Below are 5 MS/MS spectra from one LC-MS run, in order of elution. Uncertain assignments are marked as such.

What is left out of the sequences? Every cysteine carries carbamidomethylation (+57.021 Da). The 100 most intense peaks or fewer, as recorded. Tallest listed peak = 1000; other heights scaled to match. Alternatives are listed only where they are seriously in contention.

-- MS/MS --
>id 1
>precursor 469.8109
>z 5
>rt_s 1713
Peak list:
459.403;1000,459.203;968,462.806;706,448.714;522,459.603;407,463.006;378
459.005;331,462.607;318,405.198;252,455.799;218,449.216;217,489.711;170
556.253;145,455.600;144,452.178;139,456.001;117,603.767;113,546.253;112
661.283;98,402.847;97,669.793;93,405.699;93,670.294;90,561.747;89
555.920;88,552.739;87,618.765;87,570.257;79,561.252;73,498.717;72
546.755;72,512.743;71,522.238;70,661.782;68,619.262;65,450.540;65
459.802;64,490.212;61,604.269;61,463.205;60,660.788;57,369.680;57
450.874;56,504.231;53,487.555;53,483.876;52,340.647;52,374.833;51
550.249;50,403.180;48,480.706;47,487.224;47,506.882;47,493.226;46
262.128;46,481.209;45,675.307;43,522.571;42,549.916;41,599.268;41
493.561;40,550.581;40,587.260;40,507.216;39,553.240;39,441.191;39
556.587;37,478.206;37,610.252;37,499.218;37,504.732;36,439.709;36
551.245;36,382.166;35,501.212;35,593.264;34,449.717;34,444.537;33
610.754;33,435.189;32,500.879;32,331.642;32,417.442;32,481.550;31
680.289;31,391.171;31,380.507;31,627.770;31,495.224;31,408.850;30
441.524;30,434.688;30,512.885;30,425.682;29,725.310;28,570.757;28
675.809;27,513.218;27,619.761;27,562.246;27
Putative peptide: GKDSYETSQLD(-18.01)DQSAETHSHK [0.50] or GKDSYETSQLDD(-18.01)QSAETHSHK [0.15] or GKDSYETS(-18.01)QLDDQSAETHSHK [0.15]
The fragments leave the site open.
Measured neutral mass: 2344.018 Da
Assigned peaks (top candidate):
mz,ion
448.714,y8++
405.198,y7++
449.216,y8++ 13C
489.711,b9-H2O++
556.253,y15+++ 13C
603.767,b11++
546.253,b10-H2O++
661.283,b12++
405.699,y7++ 13C
561.747,y10-NH3++
555.920,y15+++
618.765,y11++
570.257,y10++
561.252,y10-H2O++
498.717,b9++
546.755,b10-H2O++ 13C
512.743,y9++
522.238,y14+++
661.782,b12++ 13C
619.262,y11++ 13C
450.540,y12+++
490.212,b9-H2O++ 13C
604.269,b11++ 13C
463.205,int(THSH)
369.680,y6++
450.874,y12+++ 13C
504.231,y9-NH3++
340.647,b6++
493.226,y13+++
675.307,y12++
522.571,y14+++ 13C
493.561,y13+++ 13C
556.587,y15+++ 13C2
610.252,y11-NH3++
499.218,b9++ 13C
504.732,y9-NH3++ 13C
439.709,y8-H2O++
382.166,b7-H2O++
449.717,y8++ 13C2
610.754,y11-NH3++ 13C
435.189,b8++ 13C
331.642,b6-H2O++
680.289,b6
391.171,b7++
380.507,y10+++
434.688,b8++
425.682,b8-H2O++
725.310,b13++
570.757,y10++ 13C
675.809,y12++ 13C
619.761,y11++ 13C2
562.246,y10-NH3++ 13C

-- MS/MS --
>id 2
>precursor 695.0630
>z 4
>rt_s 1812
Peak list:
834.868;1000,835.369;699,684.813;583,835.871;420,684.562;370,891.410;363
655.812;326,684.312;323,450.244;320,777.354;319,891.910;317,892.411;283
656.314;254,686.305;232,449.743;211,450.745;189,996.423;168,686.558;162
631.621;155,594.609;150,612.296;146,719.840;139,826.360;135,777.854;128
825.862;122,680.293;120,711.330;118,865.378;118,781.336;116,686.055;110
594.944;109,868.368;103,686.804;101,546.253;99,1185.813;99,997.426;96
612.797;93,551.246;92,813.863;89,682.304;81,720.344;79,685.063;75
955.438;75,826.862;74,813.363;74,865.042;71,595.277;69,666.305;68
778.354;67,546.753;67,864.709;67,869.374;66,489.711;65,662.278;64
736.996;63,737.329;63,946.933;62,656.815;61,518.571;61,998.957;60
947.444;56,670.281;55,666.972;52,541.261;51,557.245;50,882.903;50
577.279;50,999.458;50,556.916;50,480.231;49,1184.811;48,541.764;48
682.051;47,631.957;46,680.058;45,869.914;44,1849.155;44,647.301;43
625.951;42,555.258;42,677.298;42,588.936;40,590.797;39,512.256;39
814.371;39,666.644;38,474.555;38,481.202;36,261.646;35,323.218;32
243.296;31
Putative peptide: GKDSYETSQLDDQSAETHSHK(+43.01)QSR [0.75]
Measured neutral mass: 2776.223 Da
Assigned peaks:
mz,ion
834.868,y14++
835.369,y14++ 13C
835.871,y14++ 13C2
891.410,y15++
655.812,y11++
777.354,y13++
891.910,y15++ 13C
892.411,y15++ 13C2
656.314,y11++ 13C
996.423,b9
594.609,y15+++
612.296,y10++
719.840,y12++
826.360,y21+++
777.854,y13++ 13C
825.862,y14-H2O++
680.293,b6
711.330,y12-NH3++
865.378,y22+++ 13C2
781.336,b7
594.944,y15+++ 13C
868.368,b8
546.253,b10-H2O++
997.426,b9 13C
612.797,y10++ 13C
551.246,b5
720.344,y12++ 13C
955.438,y16++
865.042,y22+++ 13C
595.277,y15+++ 13C2
666.305,y17+++
778.354,y13++ 13C2
546.753,b10-H2O++ 13C
864.709,y22+++
869.374,b8 13C
489.711,b9-H2O++
662.278,b6-H2O
946.933,y16-NH3++
656.815,y11++ 13C2
518.571,y13+++
998.957,y17++
670.281,b12++
882.903,y15-NH3++
999.458,y17++ 13C
556.916,y14+++
480.231,y12+++
647.301,y11-NH3++
555.258,b10++
512.256,y8++
666.644,y17+++ 13C

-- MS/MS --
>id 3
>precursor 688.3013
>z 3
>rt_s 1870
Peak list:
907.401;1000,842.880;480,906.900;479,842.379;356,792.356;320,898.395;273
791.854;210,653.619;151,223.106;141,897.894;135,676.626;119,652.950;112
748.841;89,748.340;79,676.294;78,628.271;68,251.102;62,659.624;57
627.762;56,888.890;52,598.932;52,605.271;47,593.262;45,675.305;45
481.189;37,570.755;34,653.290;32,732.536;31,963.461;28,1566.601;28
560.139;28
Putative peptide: SYETSQLDDQSAETHSHK [0.90]
Calculated mass: 2061.8876 Da
Share of listed intensity explained: 78%
Bonds covered: 4 of 17
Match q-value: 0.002
Source protein: Osteopontin (SPP1, P10451)
Protein's organism: Homo sapiens
Measured neutral mass: 2061.882 Da
Assigned peaks:
mz,ion
907.401,y16++ 13C
842.880,y15++ 13C
906.900,y16++
842.379,y15++
792.356,y7-NH3
898.395,y16-H2O++ 13C
791.854,y14++
223.106,a2
897.894,y16-H2O++
748.841,y13++ 13C
748.340,y13++
251.102,b2
675.305,y12-H2O++
481.189,b4

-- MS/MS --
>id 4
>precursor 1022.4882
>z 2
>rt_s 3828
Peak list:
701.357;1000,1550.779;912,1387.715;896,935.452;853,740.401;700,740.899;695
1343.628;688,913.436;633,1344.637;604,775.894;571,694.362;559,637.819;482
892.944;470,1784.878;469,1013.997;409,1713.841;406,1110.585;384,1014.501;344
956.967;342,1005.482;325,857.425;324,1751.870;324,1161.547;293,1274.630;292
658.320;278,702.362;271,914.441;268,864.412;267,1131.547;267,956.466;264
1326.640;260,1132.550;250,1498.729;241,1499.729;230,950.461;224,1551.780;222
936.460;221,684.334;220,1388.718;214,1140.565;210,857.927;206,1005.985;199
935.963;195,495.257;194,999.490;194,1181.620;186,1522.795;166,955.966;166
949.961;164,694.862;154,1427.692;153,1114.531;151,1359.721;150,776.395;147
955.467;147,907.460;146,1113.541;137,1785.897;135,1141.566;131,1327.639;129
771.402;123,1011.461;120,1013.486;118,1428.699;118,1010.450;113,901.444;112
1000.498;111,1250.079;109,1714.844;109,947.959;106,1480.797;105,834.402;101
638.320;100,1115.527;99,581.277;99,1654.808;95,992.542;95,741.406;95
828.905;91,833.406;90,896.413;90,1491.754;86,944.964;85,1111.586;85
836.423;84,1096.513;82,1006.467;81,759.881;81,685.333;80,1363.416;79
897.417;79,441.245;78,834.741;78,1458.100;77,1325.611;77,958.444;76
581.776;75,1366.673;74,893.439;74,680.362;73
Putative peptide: YPDAVATWLNPDPSQKQN [0.90]
Calculated mass: 2042.9698 Da
Share of listed intensity explained: 33%
Bonds covered: 7 of 17
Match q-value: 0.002
Source protein: Osteopontin (SPP1, P10451)
Protein's organism: Homo sapiens
Measured neutral mass: 2042.962 Da
Assigned peaks:
mz,ion
701.357,y6
1343.628,b12
913.436,y8
1344.637,b12 13C
956.967,b17++ 13C
702.362,y6 13C
914.441,y8 13C
1131.547,b10
956.466,b17++
1326.640,y11
1132.550,b10 13C
1498.729,y13
1499.729,y13 13C
684.334,y6-NH3
1140.565,y10
999.490,b9-H2O
1427.692,y12
1114.531,b10-NH3
1113.541,b10-H2O
1141.566,y10 13C
1327.639,y11 13C
1011.461,y9-NH3 13C
1013.486,parent-H2O++
1428.699,y12 13C
1010.450,y9-NH3
1000.498,b9-H2O 13C
947.959,b17-NH3++
1115.527,b10-NH3 13C
896.413,y8-NH3
685.333,y6-NH3 13C
897.417,y8-NH3 13C
441.245,int(PSQK)
1325.611,b12-H2O

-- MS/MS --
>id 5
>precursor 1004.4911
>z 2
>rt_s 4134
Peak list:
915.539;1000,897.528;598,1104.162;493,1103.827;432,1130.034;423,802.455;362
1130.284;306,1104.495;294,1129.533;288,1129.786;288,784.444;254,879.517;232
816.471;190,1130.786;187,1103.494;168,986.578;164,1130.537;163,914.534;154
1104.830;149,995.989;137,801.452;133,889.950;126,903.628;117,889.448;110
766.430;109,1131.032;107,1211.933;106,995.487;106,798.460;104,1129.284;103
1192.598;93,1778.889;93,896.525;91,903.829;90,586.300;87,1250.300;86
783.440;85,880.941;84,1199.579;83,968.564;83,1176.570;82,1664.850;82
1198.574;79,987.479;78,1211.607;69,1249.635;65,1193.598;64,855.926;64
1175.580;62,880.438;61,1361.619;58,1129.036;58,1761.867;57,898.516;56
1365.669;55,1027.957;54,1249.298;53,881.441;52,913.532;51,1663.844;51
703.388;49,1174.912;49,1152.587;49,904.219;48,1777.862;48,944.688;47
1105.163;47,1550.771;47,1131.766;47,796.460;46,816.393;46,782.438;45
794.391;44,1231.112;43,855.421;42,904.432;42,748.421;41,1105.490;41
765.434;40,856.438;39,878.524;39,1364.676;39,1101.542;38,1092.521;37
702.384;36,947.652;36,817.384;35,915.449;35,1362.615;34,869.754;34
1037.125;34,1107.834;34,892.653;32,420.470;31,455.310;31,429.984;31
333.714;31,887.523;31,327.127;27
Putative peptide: QLYNKYPDAVATWLNPD [0.55]
Measured neutral mass: 2006.968 Da
Assigned peaks:
mz,ion
995.989,parent-H2O++ 13C
889.950,b15++ 13C
889.448,b15++
995.487,parent-H2O++
1192.598,b10
880.941,b15-NH3++
1199.579,y11 13C
1664.850,b14 13C
1198.574,y11
1193.598,b10 13C
1175.580,b10-NH3
880.438,b15-H2O++
1361.619,y12
1365.669,b12 13C
881.441,b15-NH3++ 13C
1663.844,b14
1777.862,b15
1550.771,b13
816.393,y7
1364.676,b12
1101.542,y10
915.449,y8
1362.615,y12 13C
327.127,y3-H2O

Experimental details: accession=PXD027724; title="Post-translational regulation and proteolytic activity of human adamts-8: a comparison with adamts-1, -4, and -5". The sample was obtained from Homo sapiens. The study characterises the regulation and substrates of the secreted protease ADAMTS8 and compares it with ADAMTS1, 4 and 5. Recombinant osteopontin was digested in vitro with purified ADAMTS8 for 2 h or 24 h, and the cleavage products were analysed by LC-MS/MS to map cleavage sites using semi-tryptic peptides. The sample: material: recombinant osteopontin in vitro digest; treatment: ADAMTS8 digestion. The enzyme used for digestion was trypsin. Which instrument and fragmentation? Orbitrap Fusion Lumos and CID.